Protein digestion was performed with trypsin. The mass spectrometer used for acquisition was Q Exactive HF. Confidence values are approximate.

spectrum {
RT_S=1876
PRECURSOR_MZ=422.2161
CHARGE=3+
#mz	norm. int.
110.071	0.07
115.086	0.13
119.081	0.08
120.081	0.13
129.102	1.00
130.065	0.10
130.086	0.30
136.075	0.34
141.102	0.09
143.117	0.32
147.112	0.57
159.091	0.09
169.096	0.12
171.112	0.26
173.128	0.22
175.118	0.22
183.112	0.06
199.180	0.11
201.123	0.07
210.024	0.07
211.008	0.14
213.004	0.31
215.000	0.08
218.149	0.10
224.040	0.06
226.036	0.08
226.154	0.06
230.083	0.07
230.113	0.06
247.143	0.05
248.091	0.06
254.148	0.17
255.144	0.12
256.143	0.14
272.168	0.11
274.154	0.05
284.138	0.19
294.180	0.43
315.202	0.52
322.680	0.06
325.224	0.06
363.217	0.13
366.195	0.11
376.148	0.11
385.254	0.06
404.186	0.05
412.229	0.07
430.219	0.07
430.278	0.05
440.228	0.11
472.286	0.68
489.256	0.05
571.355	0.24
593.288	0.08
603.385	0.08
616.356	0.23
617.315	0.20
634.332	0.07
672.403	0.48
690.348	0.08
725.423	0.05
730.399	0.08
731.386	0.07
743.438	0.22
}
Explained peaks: 129.102 is y1-H2O, 147.112 is y1, 315.202 is y3, 136.075 is imm(Y), 130.086 is y1-NH3, 376.148 is internal-PYD, 218.149 is y2, 159.091 is imm(W), 593.288 is y5, 690.348 is y6, 201.123 is y2-NH3, 412.229 is internal-KPW, 274.154 is b2-H2O
Leading candidate: YKPWPYDPAK (very strong)
Modified residues: none; Calculated mass: 1263.6288 Da; Explained intensity: 32%